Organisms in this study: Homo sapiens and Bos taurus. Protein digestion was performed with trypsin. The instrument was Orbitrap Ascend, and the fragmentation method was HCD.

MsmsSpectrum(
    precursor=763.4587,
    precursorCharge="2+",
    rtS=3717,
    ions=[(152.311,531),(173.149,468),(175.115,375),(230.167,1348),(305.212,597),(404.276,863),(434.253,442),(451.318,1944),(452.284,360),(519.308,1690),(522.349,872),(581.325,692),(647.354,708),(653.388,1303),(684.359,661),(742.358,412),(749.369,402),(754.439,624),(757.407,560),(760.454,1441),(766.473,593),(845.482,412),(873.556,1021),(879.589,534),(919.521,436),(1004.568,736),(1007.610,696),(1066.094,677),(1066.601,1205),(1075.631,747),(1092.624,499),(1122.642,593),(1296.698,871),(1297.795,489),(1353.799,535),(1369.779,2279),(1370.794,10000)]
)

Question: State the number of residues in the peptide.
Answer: Residue count: 8.

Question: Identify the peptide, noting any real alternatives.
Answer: (+304.21)-VDQIIMAK(+304.21) (99%)

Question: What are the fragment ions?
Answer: 305.212 (tag ion), 404.276 (b1), 451.318 (y1), 519.308 (b2), 522.349 (y2), 647.354 (b3), 653.388 (y3), 760.454 (b4), 766.473 (y4), 1004.568 (b6), 1007.610 (y6), 1075.631 (b7), 1122.642 (y7)

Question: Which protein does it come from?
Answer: T-complex protein 1 subunit theta (CCT8, P50990, Homo sapiens), residues 521 to 528; the same sequence is also encoded elsewhere (other genes: 3).

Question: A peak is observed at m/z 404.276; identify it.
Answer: The peak at m/z 404.276 comes from b1, that is, the first residue (V), charge 1+.